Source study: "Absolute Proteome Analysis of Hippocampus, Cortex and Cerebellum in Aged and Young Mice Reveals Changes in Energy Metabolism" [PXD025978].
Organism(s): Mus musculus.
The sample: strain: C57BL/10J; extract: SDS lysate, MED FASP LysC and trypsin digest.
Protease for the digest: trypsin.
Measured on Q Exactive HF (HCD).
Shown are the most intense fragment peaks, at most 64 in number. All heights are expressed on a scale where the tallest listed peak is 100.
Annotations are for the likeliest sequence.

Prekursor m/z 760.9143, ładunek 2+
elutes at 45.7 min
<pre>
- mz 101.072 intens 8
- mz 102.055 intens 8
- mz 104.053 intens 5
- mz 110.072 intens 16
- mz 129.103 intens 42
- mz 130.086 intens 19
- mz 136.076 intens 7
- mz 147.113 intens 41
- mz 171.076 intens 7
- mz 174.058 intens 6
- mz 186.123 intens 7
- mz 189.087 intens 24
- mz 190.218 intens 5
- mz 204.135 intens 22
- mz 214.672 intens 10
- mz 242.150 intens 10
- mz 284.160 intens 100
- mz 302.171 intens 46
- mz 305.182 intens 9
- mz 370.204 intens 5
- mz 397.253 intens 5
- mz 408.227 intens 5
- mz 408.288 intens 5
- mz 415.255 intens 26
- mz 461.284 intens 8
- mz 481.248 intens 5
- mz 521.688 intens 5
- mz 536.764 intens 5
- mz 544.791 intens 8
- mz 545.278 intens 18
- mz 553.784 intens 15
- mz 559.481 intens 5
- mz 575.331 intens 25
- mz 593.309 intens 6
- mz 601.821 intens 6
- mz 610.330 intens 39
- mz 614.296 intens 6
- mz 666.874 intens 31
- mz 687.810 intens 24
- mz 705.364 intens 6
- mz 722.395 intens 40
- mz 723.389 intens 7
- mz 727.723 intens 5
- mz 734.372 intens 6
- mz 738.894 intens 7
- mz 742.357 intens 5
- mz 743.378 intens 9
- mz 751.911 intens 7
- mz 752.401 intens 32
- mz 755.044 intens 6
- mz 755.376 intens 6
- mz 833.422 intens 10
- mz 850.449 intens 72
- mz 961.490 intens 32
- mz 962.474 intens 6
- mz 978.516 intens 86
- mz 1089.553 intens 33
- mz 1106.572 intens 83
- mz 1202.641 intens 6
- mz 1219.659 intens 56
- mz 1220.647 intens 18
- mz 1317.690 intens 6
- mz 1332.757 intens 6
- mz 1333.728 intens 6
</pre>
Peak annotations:
y1 147.113
y2 204.135
y3 305.182
y4 461.284
y5 575.331
y6 722.395
y7 850.449
y8 978.516
y9 1106.572
y9^2+ 553.784
y10 1219.659
y10^2+ 610.330
y11^2+ 666.874
b2 189.087
b3 302.171
b4 415.255
b11 1317.690
y1-H2O 129.103
y1-NH3 130.086
y2-H2O 186.123
y6-NH3 705.364
y7-NH3 833.422
y8-NH3 961.490
y8-NH3^2+ 481.248
y9-NH3 1089.553
y9-NH3^2+ 545.278
y10-NH3 1202.641
y10-NH3^2+ 601.821
b2-H2O 171.076
b3-H2O 284.160
p-H2O^2+ 751.911
p-NH3^2+ 752.401
int(LQ) 242.150
Q immonium 101.072
Assignment: STILQQQFNRTGK
Confidence in the match: near certain, 99%
Bonds covered: 11 of 12
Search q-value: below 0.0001
Source protein: Talin-2 (Tln2, Q71LX4)
Species: Mus musculus
Precursor neutral mass: 1519.814 Da